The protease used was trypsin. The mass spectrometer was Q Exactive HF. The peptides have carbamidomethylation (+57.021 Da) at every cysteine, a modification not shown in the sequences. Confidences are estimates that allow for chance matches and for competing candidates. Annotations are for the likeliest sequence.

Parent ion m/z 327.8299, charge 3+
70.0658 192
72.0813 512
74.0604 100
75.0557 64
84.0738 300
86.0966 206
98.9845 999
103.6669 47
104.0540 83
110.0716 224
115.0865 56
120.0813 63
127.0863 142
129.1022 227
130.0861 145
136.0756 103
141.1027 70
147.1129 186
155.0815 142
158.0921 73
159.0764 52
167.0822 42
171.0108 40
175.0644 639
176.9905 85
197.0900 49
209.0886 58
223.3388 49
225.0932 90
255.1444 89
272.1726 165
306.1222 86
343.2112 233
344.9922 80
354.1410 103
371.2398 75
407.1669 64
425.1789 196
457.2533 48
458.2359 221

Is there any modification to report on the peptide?
None.

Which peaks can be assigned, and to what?
y2 272.17, y3 343.21, y4 458.24, b3 354.14, b4 425.18, y1-NH3 158.09, y2-NH3 255.14, b4-H2O 407.17, Imm-P 70.07, Imm-V 72.08, Imm-H 110.07

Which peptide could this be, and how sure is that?
HSEAVDAPR
Confidence: 0.99
Lower-ranked matches: none

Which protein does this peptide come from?
Glutamyl aminopeptidase PepA (pepA, A0A0H2ZP50, Streptococcus pneumoniae), residues 52 to 60.

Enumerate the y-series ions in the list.
y2, y3 and y4.

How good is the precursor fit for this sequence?
From the calculated m/z, 327.8298, an error of +0.3 ppm follows.

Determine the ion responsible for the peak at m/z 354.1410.
m/z 354.1410 is labelled b3, which refers to the first 3 residues (HSE), charge 1+.